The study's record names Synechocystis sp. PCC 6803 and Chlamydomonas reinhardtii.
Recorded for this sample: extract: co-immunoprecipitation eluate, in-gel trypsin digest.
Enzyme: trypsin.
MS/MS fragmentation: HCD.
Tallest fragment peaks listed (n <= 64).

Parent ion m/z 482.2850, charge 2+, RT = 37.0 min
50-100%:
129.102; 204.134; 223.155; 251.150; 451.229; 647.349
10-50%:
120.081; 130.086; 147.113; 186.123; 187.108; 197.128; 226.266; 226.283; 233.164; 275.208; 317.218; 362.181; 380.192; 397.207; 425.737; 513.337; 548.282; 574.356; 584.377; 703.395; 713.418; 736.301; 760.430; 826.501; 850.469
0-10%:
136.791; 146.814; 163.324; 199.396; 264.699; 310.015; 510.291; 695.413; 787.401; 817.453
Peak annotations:
ion	m/z
y1-H2O	129.102
y1-NH3	130.086
y1	147.113
y2-H2O	186.123
y2-NH3	187.108
PV internal	197.128
y2	204.134
a2	223.155
b2	251.150
y3	317.218
b3-H2O	362.181
b3	380.192
EAPV internal	397.207
b4	451.229
y5	513.337
b5	548.282
y6	584.377
b6	647.349
y7-H2O	695.413
y7	713.418
b7	760.430
b8	817.453
y8	826.501
Call: HLEAPVIGK (0.99)
Elemental formula: C44H74N12O12; Precursor mass error: +0.6 ppm; Explained intensity: 69%; Organism: Chlamydomonas reinhardtii; Measured neutral mass: 962.555 Da